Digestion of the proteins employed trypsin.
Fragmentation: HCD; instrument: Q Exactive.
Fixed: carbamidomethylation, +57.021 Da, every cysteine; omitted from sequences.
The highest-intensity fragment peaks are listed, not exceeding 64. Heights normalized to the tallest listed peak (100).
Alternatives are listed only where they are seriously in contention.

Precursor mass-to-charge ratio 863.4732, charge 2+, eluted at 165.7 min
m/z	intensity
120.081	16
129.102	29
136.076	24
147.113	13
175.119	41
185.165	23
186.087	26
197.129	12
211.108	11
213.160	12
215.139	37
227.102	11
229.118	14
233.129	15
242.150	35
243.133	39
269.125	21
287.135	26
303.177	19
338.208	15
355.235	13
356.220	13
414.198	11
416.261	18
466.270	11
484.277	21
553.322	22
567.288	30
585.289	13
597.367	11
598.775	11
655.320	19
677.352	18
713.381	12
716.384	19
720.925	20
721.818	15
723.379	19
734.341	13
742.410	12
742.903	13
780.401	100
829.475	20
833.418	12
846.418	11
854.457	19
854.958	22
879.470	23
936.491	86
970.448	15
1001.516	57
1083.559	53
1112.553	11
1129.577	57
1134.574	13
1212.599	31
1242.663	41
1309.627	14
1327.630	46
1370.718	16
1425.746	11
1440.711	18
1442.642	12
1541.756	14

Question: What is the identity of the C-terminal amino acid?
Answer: Arginine, i.e. R.

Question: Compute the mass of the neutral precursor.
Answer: 1724.932 Da [(m/z − 1.00728) × 2].

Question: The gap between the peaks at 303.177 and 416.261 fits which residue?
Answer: A gap of 113.084 fits leucine or isoleucine (L/I), residue mass 113.084.

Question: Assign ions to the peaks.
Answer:
136.076,imm Y
175.119,y1
215.139,a2
243.133,b2
303.177,y2
338.208,b3-H2O
355.235,internal-LLQ
356.220,b3
414.198,internal-LQGD
416.261,y3
466.270,b4-H2O
484.277,b4
553.322,y4
597.367,b5
677.352,y11-NH3²⁺
716.384,y5
742.410,y12²⁺
829.475,y6
854.457,prec-H2O²⁺
854.958,prec-NH3²⁺
1001.516,y8
1112.553,y9-NH3
1129.577,y9
1242.663,y10
1370.718,y11

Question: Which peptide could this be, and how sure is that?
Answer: ELLQLQGDLYHLQR
Match confidence: 0.99
Likely interfering peptide: GQTLDEFGVGGVGSTFR/2 at m/z 863.92, with b2 186.087, b3 287.135, y5 567.288, y7 723.379, y8 780.401, y9 879.470, y10 936.491, y11 1083.559, y12 1212.599, y13 1327.630, y14 1440.711, y15 1541.756